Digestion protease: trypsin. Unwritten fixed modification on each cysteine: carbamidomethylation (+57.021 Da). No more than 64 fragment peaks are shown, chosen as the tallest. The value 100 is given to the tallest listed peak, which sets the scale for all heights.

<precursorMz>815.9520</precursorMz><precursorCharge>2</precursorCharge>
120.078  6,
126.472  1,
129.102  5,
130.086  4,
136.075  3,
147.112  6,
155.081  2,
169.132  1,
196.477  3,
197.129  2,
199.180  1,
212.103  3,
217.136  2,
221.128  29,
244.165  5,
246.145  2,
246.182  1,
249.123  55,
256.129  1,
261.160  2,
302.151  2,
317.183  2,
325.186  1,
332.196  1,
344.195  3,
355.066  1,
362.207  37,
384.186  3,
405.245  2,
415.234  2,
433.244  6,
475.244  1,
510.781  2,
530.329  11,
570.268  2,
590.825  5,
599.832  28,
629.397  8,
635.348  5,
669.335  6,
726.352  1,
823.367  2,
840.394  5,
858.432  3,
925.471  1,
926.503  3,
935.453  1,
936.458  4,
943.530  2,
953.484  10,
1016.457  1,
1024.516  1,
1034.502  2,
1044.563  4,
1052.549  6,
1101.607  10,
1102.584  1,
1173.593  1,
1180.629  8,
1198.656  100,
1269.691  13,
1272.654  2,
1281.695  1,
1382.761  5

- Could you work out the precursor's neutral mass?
  1629.889 Da; that is (m/z − 1.00728) times 2.

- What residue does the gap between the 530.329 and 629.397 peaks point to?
  The gap comes to 99.068. The residue that fits is valine (V), residue mass 99.068.

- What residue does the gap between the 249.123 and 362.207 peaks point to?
  Peak-to-peak difference 113.084; matches leucine or isoleucine (L/I), residue mass 113.084.

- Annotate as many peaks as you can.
  147.11 (y1) | 246.18 (y2) | 530.33 (y5) | 629.40 (y6) | 943.53 (y8) | 1101.61 (y10) | 1198.66 (y11) | 599.83 (y11^2) | 1269.69 (y12) | 635.35 (y12^2) | 1382.76 (y13) | 249.12 (b2) | 362.21 (b3) | 433.24 (b4) | 129.10 (y1-H2O) | 130.09 (y1-NH3) | 926.50 (y8-NH3) | 590.83 (y11-H2O^2) | 344.20 (b3-H2O) | 415.23 (b4-H2O) | 221.13 (a2) | 155.08 (int. PG) | 256.13 (int. PGT) | 261.16 (int. FL) | 332.20 (int. FLA) | 384.19 (int. PGTQ) | 570.27 (int. PGTQW) | 669.34 (int. PGTQWV) | 120.08 (imm. F)

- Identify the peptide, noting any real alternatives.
  TFLAPGTQWVGNIVK (almost certain, 99%)

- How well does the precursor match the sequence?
  Theoretical m/z 815.9512; mass error +1.0 ppm.

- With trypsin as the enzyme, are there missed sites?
  None.